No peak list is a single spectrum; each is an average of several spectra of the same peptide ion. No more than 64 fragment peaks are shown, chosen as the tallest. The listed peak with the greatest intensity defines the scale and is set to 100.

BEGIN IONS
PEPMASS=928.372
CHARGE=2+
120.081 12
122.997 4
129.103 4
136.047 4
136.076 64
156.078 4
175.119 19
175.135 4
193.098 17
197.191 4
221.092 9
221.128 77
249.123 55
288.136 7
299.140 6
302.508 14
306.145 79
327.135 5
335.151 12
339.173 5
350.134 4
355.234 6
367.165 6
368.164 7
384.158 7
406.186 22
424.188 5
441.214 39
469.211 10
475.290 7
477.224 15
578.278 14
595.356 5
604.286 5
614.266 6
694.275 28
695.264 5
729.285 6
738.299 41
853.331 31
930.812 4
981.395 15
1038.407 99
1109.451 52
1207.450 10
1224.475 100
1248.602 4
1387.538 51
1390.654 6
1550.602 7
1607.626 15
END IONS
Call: TFGYYN(deam)AGQDC(cam)TAAC(cam)R
Confidence in the match: high
Formula: C77H110N22O28S2 | Calculated mass: 1854.7301 Da | Bond coverage: 14 of 15 | Taxon: Escherichia coli | Order not shown by the fragments: T1-F2
Fragment annotation:
- F immonium, 120.081
- Y immonium, 136.076
- y1+, 175.119
- internal GY-CO, 193.098
- internal GY, 221.092
- a2+, 221.128
- b2+, 249.123
- b3-H2O+, 288.136
- internal YY-CO, 299.140
- b3+, 306.145
- internal YY, 327.135
- y2+, 335.151
- internal YN(deam)A, 350.134
- internal FGY, 368.164
- internal GYY, 384.158
- y3+, 406.186
- a4+, 441.214
- b4+, 469.211
- y4+, 477.224
- y5+, 578.278
- b5-H2O+, 614.266
- y12++, 694.275
- b6-H2O+, 729.285
- y6+, 738.299
- y7+, 853.331
- y8+, 981.395
- y9+, 1038.407
- y10+, 1109.451
- y11-NH3+, 1207.450
- y11+, 1224.475
- y12+, 1387.538
- y13+, 1550.602
- y14+, 1607.626

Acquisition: The biological source of the sample is Escherichia coli. Fragmentation: HCD.